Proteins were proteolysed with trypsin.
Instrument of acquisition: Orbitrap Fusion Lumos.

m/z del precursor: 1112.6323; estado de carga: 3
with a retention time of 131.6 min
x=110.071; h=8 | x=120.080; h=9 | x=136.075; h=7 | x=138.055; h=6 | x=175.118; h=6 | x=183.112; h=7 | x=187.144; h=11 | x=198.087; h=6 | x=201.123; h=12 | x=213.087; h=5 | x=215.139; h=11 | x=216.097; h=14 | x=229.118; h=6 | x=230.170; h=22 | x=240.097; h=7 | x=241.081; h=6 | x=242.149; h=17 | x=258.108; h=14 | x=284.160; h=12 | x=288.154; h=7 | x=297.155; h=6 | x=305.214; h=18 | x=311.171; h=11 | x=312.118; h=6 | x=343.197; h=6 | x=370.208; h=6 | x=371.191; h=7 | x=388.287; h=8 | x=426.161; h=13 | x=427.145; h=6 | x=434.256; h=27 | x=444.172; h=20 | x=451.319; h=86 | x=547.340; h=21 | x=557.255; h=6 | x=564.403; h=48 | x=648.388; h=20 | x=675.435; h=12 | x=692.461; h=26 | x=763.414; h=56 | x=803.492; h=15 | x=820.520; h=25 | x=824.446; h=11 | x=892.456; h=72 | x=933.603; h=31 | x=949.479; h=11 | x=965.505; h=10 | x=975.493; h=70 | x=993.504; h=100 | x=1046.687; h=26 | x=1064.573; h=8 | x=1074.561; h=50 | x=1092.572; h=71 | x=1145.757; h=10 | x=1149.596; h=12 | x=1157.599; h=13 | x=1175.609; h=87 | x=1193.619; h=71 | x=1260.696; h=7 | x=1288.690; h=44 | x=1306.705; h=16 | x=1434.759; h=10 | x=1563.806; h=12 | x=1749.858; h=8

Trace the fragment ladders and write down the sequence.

The 3+ precursor at m/z 1112.6323 corresponds to a neutral mass of 3334.875 Da.

y series read C-terminus first; origin at water plus a proton (19.018):
y1 451.319: +432.301 = K(+304.21)
y2 564.403: +113.084 = L/I
y3 692.461: +128.058 = Q
y4 820.520: +128.059 = Q
y5 933.603: +113.083 = L/I
y6 1046.687: +113.084 = L/I
y7 1145.757: +99.070 = V
Between the last y ion and the whole peptide (MH+): 2190.13 = a stretch that the mass alone does not identify

In the b series, reading runs from the N-terminus and begins at a proton (1.007):
b1 434.256: +433.249 = E with the terminal +304.21
b2 547.340: +113.084 = L/I
b3 648.388: +101.048 = T
b4 763.414: +115.026 = D
b5 892.456: +129.042 = E
b6 993.504: +101.048 = T
b7 1092.572: +99.068 = V
b8 1193.619: +101.047 = T
b9 1306.705: +113.086 = L/I
b10 1434.759: +128.054 = Q
b11 1563.806: +129.047 = E
b13 1749.858: +186.052 = tentatively A + D, or E + G, order unknown

Across the two ladders, b 1749.858 to the complement of y 1145.757: 441.27 = a stretch that the mass alone does not identify

Combined: [TMTpro]-ELTDETVTLQE(186.052 Da)(441.27 Da)VLLQQLK[TMTpro]. These steps give only the mass of each gap. Any L could be I.

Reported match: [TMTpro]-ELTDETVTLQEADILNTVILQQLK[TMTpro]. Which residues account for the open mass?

AD accounts for the 186.052 gap (calc. 186.064).
ILNT accounts for the 441.27 gap (calc. 441.259).
Its calculated mass is 3334.873 Da, and the precursor gives 3334.875.

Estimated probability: 0.99
Assignments:
- b6, 993.50
- b8-18, 1175.61
- y1, 451.32
- b5, 892.46
- b7, 1092.57
- b8, 1193.62
- b6-18, 975.49
- b4, 763.41
- b7-18, 1074.56
- y2, 564.40
- b9-18, 1288.69
- y5, 933.60
- b1, 434.26
- y3, 692.46
- y6, 1046.69
- y4, 820.52
- b2, 547.34
- internal-QEAD, 444.17
- b3, 648.39
- whole tag, 305.21
- internal-LQ, 242.15
- b9, 1306.71
- y4-17, 803.49
- internal-QE, 258.11
- internal-NT, 216.10
- internal-TV, 201.12
- b11, 1563.81
- y3-17, 675.44
- internal-LT, 215.14
- internal-LT-28, 187.14
- a6, 965.51
- y7, 1145.76
- b10, 1434.76
- a7, 1064.57
- b13, 1749.86
- internal-QE-18, 240.10
- internal-TV-18, 183.11
- internal-LQE, 371.19
- internal-NT-18, 198.09
- internal-TLQ, 343.20
- internal-DI, 229.12
- internal-LQQ, 370.21